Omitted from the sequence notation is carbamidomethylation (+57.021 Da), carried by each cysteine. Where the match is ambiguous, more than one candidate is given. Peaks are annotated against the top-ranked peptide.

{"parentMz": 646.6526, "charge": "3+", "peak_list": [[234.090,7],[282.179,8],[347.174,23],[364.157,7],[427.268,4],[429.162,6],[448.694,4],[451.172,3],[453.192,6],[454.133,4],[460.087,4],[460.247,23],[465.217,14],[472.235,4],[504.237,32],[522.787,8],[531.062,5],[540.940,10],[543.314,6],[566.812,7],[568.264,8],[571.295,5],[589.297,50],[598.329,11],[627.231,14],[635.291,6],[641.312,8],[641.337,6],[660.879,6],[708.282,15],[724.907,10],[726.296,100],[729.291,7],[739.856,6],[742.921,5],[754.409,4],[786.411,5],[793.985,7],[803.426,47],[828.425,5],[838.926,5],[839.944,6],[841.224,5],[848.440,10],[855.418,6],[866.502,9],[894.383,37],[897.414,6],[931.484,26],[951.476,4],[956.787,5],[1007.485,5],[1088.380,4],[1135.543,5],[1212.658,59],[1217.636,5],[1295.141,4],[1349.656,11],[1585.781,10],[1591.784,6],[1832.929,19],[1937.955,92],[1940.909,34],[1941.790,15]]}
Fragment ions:
460.25,y4
589.30,y5
803.43,y6
931.48,y7
522.79,y8^2+
1212.66,y10
838.93,y14^2+
627.23,b5
726.30,b6
894.38,b8
1135.54,b10
1349.66,b11
739.86,b12^2+
1591.78,b13
708.28,b6-H2O
234.09,a2
1937.96,precursor
282.18,internal PAL
465.22,internal FSMV
Matches:
1. TCFSMVPALQK[hydroxyisobutyryl]ELDGR 0.90
Modified residues: hydroxyisobutyrylation on K11 | Precursor error: -1.4 ppm | Matched intensity: 59% | Backbone bonds with an ion: 9 of 15 | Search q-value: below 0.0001 | Protein: Isochorismatase domain-containing protein 2A (Isoc2a, P85094) | Observed mass: 1936.936 Da | Stretches of unproven order: T1-C2, F3-M5, P7-A8, D14-R16

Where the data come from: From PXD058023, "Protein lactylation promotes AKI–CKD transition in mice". In terms of species, the sample is from Mus musculus. Sample conditions: material: kidney. Protease for the digest: trypsin. Acquisition instrument: timsTOF Pro. Charge deconvolution was applied to those fragments whose charge was readable.